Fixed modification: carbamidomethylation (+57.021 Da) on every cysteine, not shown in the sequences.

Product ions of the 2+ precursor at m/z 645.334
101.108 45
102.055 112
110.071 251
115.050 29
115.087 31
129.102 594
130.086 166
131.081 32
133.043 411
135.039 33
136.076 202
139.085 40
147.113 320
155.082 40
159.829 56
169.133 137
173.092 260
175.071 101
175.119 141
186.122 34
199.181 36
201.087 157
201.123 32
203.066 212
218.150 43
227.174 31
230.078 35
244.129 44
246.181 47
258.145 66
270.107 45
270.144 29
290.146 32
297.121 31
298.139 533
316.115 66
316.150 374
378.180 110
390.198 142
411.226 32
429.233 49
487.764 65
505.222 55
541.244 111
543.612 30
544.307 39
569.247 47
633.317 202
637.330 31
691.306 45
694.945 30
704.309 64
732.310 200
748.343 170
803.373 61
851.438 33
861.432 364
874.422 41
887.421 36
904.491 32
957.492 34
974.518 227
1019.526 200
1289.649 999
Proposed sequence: DSLLLDKDNEK [99%]
Modifications: none
Molecular formula: C54H92N14O22
Explained intensity: 47%
Backbone bonds with an ion: 8 of 10
From protein: Interleukin-1 receptor type 2 (IL1R2, P27930)
Neutral mass: 1288.653 Da
Ions assigned: imm(K) = 101.108; imm(E) = 102.055; y1-H2O+ = 129.102; y1-NH3+ = 130.086; y1+ = 147.113; a2+ = 175.071; b2+ = 203.066; y2-H2O+ = 258.145; b3-H2O+ = 298.139; b3+ = 316.150; y3+ = 390.198; b4-H2O+ = 411.226; b4+ = 429.233; y8++ = 487.764; y4+ = 505.222; y9++ = 544.307; y5+ = 633.317; y6+ = 748.343; y7+ = 861.432; y8-NH3+ = 957.492; y8+ = 974.518

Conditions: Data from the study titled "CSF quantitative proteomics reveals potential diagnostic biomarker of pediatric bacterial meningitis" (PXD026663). This one is from Homo sapiens. The sample: material: cerebrospinal fluid. enzyme=trypsin. MS used: Q Exactive. Fragment peaks have been charge-reduced to 1+ wherever their charge could be determined.